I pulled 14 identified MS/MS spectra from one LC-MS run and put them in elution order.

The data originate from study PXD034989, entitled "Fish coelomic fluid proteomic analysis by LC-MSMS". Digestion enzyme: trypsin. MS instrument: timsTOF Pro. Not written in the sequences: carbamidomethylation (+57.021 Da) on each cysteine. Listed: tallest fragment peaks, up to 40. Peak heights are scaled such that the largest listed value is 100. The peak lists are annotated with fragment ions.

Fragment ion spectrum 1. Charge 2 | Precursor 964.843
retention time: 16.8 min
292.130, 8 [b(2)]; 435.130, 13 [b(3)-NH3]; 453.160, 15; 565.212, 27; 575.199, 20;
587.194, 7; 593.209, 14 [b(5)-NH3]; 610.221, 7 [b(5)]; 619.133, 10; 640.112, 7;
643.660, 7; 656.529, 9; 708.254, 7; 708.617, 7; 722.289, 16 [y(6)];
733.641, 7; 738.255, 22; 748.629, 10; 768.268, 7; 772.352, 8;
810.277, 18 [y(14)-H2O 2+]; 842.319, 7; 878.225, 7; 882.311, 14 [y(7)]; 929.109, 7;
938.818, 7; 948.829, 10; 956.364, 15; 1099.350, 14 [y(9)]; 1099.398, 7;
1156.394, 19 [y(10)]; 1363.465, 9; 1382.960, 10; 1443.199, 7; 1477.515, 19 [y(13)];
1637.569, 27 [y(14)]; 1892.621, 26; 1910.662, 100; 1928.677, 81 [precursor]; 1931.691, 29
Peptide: QYCGTYGGCCGTCDNR
ID confidence: strong, 90%
Lower-ranked matches: nothing close
Monoisotopic mass: 1927.6706 Da

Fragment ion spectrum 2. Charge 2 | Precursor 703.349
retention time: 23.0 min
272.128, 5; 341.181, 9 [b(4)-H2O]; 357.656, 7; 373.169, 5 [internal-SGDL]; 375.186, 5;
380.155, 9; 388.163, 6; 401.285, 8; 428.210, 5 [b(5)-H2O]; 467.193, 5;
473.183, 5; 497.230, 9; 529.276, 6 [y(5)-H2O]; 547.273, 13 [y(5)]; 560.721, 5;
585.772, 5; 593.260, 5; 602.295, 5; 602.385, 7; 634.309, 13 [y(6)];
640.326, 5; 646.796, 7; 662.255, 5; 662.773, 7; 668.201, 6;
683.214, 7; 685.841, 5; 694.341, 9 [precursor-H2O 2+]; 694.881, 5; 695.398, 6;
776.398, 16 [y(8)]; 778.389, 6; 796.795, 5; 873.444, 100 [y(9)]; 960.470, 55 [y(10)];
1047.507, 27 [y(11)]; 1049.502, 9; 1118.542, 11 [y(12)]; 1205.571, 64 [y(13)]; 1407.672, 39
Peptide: TVSASSPAASGDLSR
ID confidence: very strong, 99%
Lower-ranked matches: nothing close
Monoisotopic mass: 1404.6845 Da

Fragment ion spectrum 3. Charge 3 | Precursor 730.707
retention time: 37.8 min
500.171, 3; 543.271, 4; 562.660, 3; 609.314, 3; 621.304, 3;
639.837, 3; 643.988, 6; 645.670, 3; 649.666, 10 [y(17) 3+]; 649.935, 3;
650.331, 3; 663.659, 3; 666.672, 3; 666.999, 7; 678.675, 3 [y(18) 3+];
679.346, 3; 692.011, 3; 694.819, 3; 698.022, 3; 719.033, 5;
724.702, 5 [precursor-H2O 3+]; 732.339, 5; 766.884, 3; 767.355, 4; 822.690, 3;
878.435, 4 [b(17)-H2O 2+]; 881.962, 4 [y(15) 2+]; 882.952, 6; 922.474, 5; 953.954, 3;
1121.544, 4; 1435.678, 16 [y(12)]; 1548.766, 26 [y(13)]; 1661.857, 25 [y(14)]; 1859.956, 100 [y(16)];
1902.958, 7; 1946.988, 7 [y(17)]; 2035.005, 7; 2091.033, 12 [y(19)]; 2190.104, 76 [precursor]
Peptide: VGSSPTLLCHAEGNPRPEIR
ID confidence: strong, 90%
Lower-ranked matches: nothing close
Monoisotopic mass: 2189.1011 Da

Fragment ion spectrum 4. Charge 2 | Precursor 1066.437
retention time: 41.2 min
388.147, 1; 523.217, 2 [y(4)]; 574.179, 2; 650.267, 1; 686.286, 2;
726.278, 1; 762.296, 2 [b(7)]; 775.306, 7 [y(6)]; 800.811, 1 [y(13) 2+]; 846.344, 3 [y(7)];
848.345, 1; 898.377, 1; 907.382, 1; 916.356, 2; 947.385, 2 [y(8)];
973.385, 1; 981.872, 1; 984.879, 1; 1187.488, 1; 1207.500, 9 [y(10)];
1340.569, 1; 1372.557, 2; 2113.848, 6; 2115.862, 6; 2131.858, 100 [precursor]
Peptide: GIMTEDDYPYTAHDDTCK
ID confidence: strong, 90%
Lower-ranked matches: nothing close
Monoisotopic mass: 2130.8510 Da

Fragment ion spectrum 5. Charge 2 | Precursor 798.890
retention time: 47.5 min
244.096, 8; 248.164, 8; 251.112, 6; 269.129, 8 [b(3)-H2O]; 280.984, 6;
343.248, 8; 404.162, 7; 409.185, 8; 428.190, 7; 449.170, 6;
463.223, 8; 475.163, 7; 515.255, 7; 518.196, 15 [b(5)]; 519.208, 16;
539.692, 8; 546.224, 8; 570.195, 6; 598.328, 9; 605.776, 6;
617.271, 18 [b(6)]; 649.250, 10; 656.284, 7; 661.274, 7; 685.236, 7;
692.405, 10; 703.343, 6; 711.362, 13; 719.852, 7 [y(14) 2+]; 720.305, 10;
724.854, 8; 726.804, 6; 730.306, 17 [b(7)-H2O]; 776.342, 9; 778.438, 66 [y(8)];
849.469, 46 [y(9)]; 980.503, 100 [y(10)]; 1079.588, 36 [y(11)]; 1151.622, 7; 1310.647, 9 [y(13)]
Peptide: ASQCAVMASSSSILGK
ID confidence: strong, 90%
Lower-ranked matches: nothing close
Monoisotopic mass: 1595.7647 Da

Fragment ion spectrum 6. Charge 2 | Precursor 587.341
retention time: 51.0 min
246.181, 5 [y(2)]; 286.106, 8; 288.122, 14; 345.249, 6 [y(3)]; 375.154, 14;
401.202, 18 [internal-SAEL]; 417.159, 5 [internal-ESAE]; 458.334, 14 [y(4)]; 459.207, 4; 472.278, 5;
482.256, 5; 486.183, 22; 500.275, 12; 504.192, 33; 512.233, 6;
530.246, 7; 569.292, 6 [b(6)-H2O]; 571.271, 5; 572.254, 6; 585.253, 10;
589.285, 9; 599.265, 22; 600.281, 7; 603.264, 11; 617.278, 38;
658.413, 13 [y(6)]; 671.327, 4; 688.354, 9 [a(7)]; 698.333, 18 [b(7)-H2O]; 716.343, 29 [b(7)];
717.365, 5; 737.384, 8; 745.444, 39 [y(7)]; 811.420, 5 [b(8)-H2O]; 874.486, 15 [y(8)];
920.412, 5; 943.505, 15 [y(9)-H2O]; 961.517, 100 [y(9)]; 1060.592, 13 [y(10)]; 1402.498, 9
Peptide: LVSESAELVKV
ID confidence: very strong, 99%
Lower-ranked matches: nothing close
Monoisotopic mass: 1172.6653 Da

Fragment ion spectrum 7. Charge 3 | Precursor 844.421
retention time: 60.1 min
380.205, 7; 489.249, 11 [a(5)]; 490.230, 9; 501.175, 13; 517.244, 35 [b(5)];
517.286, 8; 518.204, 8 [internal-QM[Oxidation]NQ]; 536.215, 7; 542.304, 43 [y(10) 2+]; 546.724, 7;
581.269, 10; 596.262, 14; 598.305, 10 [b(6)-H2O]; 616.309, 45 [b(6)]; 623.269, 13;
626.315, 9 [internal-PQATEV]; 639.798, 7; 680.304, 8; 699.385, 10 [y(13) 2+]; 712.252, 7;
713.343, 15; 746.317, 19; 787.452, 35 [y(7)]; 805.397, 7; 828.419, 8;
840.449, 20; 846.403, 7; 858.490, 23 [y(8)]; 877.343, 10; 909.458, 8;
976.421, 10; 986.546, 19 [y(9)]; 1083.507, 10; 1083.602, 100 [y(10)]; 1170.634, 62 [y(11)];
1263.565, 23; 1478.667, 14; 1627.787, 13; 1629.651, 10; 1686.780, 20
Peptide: AVSQMVEQM[Oxidation]NQVSPQATEVTLPK
ID confidence: strong, 90%
Lower-ranked matches: nothing close
Monoisotopic mass: 2530.2407 Da

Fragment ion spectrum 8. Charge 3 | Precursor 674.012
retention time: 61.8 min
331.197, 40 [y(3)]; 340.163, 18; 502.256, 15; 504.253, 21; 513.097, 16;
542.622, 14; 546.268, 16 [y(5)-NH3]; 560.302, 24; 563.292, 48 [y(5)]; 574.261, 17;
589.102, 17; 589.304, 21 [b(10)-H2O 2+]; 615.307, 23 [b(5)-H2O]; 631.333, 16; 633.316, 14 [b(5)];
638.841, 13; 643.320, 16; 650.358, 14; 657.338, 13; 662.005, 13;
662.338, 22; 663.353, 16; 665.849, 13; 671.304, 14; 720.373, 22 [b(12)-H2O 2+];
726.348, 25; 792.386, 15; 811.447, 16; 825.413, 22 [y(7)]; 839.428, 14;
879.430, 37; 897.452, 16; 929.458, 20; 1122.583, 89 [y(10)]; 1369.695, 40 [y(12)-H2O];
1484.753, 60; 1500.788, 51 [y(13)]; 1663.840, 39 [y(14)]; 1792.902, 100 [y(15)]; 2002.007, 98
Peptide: QVEYLQHPSLYVMTPSK
ID confidence: very strong, 98%
Lower-ranked matches: nothing close
Monoisotopic mass: 2019.0135 Da

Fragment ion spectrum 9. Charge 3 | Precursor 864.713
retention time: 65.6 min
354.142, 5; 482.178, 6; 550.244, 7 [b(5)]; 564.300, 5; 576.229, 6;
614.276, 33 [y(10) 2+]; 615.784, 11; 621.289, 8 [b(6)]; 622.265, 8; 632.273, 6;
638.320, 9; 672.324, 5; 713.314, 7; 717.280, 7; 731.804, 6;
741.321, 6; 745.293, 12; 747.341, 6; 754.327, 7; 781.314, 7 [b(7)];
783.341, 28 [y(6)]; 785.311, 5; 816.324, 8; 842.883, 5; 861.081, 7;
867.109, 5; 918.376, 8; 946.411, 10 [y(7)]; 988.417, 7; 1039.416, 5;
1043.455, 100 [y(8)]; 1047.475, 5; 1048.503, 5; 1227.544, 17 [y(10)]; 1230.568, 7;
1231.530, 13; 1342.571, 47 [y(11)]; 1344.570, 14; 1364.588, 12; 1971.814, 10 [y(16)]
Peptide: SDVFTACQNQVDPSPYYDACVR
ID confidence: strong, 90%
Lower-ranked matches: nothing close
Monoisotopic mass: 2591.1057 Da

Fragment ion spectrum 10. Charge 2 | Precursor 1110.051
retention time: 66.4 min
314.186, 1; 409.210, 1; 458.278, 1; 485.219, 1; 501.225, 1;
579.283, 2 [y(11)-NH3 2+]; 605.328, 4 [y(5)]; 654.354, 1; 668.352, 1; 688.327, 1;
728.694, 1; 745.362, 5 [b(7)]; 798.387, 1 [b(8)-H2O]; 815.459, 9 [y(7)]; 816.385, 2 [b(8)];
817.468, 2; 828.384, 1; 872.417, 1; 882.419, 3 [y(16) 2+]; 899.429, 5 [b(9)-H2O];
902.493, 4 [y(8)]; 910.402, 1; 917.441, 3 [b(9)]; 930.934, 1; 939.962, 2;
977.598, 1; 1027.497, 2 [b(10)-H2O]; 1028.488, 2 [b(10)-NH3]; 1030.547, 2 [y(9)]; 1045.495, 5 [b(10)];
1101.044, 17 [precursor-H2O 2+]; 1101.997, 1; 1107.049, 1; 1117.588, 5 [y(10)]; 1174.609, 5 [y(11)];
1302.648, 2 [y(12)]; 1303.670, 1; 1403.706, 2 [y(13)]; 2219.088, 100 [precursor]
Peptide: VGSVICEATQGSQSPLSETLR
ID confidence: very strong, 99%
Lower-ranked matches: nothing close
Monoisotopic mass: 2218.0900 Da

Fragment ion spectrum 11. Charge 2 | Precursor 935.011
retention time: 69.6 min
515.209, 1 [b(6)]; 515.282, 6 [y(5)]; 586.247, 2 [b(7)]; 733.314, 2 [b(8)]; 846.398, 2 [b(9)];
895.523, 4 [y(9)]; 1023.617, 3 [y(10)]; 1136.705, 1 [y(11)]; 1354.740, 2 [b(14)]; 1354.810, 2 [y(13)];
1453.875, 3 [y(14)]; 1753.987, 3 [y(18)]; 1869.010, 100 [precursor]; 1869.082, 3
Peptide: DGAGDVAFIKPLAVPAAEK
ID confidence: strong, 90%
Lower-ranked matches: nothing close
Monoisotopic mass: 1868.0044 Da

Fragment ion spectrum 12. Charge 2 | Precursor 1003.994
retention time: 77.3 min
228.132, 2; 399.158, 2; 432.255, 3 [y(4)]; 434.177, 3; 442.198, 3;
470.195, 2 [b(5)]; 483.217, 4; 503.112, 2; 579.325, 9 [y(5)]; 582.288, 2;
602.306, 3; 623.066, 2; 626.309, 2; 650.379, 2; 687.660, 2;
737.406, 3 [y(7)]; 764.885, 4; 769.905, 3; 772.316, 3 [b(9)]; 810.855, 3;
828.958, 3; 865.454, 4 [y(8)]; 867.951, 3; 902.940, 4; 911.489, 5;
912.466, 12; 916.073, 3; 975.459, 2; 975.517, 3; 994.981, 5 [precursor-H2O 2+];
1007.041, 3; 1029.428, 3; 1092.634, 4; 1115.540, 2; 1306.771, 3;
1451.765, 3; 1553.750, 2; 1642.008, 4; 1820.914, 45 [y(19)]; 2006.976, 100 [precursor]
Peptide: GEPGESGSAGSLLQSAFSVAR
ID confidence: strong, 90%
Lower-ranked matches: nothing close
Monoisotopic mass: 2005.9705 Da

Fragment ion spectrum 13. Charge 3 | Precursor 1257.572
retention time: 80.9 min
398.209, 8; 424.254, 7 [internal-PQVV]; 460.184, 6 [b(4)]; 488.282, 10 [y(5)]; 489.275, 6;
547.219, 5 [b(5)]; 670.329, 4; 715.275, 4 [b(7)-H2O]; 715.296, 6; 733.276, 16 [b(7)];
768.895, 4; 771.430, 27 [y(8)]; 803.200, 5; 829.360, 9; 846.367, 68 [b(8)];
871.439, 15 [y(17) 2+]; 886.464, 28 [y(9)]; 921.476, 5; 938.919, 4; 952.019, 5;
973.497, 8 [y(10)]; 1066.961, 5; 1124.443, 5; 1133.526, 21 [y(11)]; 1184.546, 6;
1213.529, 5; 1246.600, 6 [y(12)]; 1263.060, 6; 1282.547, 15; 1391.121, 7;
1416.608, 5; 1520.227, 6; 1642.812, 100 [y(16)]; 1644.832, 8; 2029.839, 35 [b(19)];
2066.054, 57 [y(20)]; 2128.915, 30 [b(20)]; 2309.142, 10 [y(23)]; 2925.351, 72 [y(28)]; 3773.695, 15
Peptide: ESGWSGEIPTCEEGGEPQVVPAEVICSDPSVANGVK
ID confidence: strong, 90%
Lower-ranked matches: nothing close
Monoisotopic mass: 3769.7087 Da

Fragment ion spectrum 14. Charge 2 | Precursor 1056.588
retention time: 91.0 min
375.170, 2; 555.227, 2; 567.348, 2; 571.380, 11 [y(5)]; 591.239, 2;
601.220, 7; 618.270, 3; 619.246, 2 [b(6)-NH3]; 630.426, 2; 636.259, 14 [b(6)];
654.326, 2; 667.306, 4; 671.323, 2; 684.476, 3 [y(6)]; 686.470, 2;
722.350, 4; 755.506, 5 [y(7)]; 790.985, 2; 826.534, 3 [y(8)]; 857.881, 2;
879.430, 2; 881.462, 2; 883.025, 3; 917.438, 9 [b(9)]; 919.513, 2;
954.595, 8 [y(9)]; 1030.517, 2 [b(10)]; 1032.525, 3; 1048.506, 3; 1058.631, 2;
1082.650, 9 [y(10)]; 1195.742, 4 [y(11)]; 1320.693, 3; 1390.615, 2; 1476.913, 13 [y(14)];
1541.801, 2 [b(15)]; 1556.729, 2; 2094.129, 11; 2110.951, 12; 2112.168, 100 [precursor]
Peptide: YNAADTPALLQQAALPLLTK
ID confidence: strong, 90%
Lower-ranked matches: nothing close
Monoisotopic mass: 2111.1627 Da